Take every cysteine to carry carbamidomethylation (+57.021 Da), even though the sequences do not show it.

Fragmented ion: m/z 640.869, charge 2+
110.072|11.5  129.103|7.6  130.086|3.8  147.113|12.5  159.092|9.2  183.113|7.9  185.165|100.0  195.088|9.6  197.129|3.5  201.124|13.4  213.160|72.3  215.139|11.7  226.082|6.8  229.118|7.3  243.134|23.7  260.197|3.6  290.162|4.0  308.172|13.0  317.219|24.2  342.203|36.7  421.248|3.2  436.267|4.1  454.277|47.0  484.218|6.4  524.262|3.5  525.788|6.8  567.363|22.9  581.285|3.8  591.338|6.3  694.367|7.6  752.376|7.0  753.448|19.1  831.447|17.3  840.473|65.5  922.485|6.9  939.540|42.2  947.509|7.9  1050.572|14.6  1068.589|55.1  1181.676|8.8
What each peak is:
y1: 147.11
y2: 260.20
y3: 317.22
y4: 454.28
y5: 567.36
y6: 753.45
y7: 840.47
y8: 939.54
y9: 1068.59
y10: 1181.68
y10^2+: 591.34
b2: 213.16
b3: 342.20
y1-H2O: 129.10
y1-NH3: 130.09
y4-H2O: 436.27
y9-H2O: 1050.57
y9-H2O^2+: 525.79
a2: 185.17
internal HG: 195.09
internal EV-CO: 201.12
internal LE-CO: 215.14
internal EV: 229.12
internal LE: 243.13
internal LHG: 308.17
internal SWLH: 524.26
H immonium: 110.07
W immonium: 159.09
Assignment: VLEVSWLHGLK
Confidence: 99%
PTMs: none
Elemental formula: C61H97N15O15
Matched intensity: 89%
Bonds covered: 10 of 10
Source protein: Leucine-rich alpha-2-glycoprotein (LRG1, P02750)
Taxon: Homo sapiens

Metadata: Species: Homo sapiens. Fragmentation method: HCD.